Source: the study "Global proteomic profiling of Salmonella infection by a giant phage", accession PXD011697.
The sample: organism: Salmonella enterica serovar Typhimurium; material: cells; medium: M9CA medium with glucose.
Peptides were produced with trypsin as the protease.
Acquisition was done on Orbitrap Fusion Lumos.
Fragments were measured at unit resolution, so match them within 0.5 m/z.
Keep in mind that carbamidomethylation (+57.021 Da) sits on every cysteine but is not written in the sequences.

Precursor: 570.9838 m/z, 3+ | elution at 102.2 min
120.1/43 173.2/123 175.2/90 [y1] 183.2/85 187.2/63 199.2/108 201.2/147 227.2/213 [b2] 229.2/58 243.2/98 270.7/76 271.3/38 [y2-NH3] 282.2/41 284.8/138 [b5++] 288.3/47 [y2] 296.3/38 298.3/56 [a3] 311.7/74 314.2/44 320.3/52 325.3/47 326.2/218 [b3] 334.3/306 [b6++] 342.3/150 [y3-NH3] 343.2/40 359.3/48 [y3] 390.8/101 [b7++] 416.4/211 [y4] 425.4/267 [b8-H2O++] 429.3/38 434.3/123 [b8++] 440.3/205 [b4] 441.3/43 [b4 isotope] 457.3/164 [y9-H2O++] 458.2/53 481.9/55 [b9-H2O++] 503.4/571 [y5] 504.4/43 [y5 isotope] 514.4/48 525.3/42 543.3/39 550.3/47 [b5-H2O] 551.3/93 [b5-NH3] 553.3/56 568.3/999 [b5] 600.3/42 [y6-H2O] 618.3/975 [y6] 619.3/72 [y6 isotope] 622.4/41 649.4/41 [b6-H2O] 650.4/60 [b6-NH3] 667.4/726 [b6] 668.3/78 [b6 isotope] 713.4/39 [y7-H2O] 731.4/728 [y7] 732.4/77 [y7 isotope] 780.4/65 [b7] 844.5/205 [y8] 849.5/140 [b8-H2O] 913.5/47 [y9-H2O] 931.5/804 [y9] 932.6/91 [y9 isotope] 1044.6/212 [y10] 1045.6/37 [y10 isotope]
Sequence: [Delta:H(2)C(2)]-EAVNQVISLLDSGALR 0.80; alternatively another sequence or form 0.20
Observed mass: 1709.930 Da